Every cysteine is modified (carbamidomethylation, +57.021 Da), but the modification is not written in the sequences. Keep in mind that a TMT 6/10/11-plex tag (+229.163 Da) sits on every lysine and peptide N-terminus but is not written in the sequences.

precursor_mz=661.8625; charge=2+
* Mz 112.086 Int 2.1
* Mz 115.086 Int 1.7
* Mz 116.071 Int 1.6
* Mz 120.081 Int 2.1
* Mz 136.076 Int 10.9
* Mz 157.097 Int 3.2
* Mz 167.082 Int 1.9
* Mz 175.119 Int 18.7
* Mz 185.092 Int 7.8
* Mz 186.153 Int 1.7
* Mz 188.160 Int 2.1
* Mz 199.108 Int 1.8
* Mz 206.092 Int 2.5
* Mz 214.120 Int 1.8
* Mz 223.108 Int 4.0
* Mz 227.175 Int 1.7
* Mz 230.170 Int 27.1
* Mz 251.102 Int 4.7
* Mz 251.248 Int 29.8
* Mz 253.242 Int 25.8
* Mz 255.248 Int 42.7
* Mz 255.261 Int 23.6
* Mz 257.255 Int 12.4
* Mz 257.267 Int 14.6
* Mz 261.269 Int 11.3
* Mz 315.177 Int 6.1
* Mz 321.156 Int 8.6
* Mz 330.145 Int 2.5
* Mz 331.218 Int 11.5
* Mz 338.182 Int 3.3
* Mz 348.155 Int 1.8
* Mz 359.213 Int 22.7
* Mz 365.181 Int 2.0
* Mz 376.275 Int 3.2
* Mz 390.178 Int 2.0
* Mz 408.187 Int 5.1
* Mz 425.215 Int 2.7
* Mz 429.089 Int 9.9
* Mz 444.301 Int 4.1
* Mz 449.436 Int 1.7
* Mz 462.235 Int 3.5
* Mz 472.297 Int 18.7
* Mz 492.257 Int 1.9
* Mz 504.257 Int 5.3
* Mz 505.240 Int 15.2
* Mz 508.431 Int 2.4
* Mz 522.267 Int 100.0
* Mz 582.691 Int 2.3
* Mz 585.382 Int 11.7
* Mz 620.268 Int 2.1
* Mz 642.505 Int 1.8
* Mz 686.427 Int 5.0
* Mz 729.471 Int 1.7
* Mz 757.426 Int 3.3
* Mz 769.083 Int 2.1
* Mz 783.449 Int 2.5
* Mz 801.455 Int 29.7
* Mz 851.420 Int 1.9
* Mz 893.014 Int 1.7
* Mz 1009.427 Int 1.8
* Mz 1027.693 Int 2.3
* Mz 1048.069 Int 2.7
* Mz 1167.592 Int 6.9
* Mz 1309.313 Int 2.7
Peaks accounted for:
175.119,y1
338.182,y2
425.215,y3
522.267,y4
851.420,y7
359.213,b1
472.297,b2
585.382,b3
686.427,b4
801.455,b5
321.156,y2-NH3
408.187,y3-NH3
504.257,y4-H2O
505.240,y4-NH3
620.268,y5-NH3
783.449,b5-H2O
331.218,a1
444.301,a2
157.097,int(PS-CO)
167.082,int(PS-H2O)
185.092,int(PS)
223.108,int(SY-CO)
227.175,int(LL)
251.102,int(SY)
330.145,int(PSY-H2O)
348.155,int(PSY)
112.086,immonium R-NH3
136.076,immonium Y
230.170,cleaved tag
Peptide candidates:
1. ELLTDPSYR	99%
Formula: C56[13C]4H96N13[15N]O19; Monoisotopic mass: 1321.7081 Da; Matched intensity: 59%; Backbone bonds with an ion: 8 of 8; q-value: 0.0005; Species: Cyprinodon variegatus; Precursor neutral mass: 1321.710 Da; Order not fixed by the main ion series: none

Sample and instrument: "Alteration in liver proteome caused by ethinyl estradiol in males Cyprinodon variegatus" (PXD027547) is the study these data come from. In terms of species, the sample is from Cyprinodon variegatus. The sample: run type: fraction series; material: liver; sex: male; TMT mix: 5 ethinyl estradiol 100 ng/L pools and 5 solvent control (DMSO) pools; time: 7 days exposure. The enzyme used for digestion was trypsin. Measurements were performed with LTQ Orbitrap Elite as the instrument.